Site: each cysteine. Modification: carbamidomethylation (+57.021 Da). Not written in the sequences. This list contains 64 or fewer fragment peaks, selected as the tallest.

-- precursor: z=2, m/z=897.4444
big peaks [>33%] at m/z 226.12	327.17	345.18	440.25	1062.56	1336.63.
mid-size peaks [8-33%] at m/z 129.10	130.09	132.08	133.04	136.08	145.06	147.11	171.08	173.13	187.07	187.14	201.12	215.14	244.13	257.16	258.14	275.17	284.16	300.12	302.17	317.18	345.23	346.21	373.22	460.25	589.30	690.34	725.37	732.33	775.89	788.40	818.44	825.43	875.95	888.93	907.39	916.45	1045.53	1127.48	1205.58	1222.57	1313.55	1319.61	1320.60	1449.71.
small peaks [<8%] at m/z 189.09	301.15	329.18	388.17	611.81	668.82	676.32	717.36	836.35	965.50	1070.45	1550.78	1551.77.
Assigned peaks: 327.17 [b3-H2O], 1062.56 [y9], 226.12 [b2-H2O], 345.18 [b3], 1336.63 [y11], 440.25 [b4-H2O], 690.34 [y6], 129.10 [y1-H2O], 147.11 [y1], 1222.57 [y10], 130.09 [y1-NH3], 145.06 [b1], 460.25 [y4], 187.14 [internal-TI-CO], 258.14 [y2-NH3], 1319.61 [y11-NH3], 173.13 [internal-VT-CO], 373.22 [internal-PFK], 1449.71 [y12], 775.89 [y13++], 201.12 [internal-VT], 257.16 [y2-H2O], 818.44 [y7], 346.21 [y3], 1205.58 [b10], 1045.53 [y9-NH3], 244.13 [b2], 732.33 [b6], 215.14 [internal-TI], 589.30 [y5], 275.17 [y2], 317.18 [a3], 888.93 [precursor-NH3++], 133.04 [immonium C(cam)], 725.37 [y12++], 825.43 [y14++], 717.36 [internal-PFKTEN], 965.50 [y8], 611.81 [y10++], 388.17 [internal-INC], 1551.77 [y13 isotope], 329.18 [y3-NH3], 1550.78 [y13], 668.82 [y11++]
Proposed peptides:
#1 [+43.0058]-TVTINCPFKTENAQK | 90%
PTMs: carbamylation on the N-terminus
Molecular formula: C76H124N22O26S
Calculated monoisotopic mass: 1792.8778 Da
Precursor error: -2.0 ppm
Share of listed intensity explained: 78%
Bond coverage: 14 of 14
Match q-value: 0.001
Protein match: Polymeric immunoglobulin receptor (PIGR, P01833)
Observed mass: 1792.874 Da

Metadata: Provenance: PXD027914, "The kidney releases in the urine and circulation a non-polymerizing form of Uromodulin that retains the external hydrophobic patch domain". Sample: Homo sapiens. Conditions of this sample: material: urine; method: Orbitrap Exploris 480, FAIMS 3 compensation voltages, 180 min gradient. Enzyme used for proteolysis: trypsin. Fragmentation used: HCD.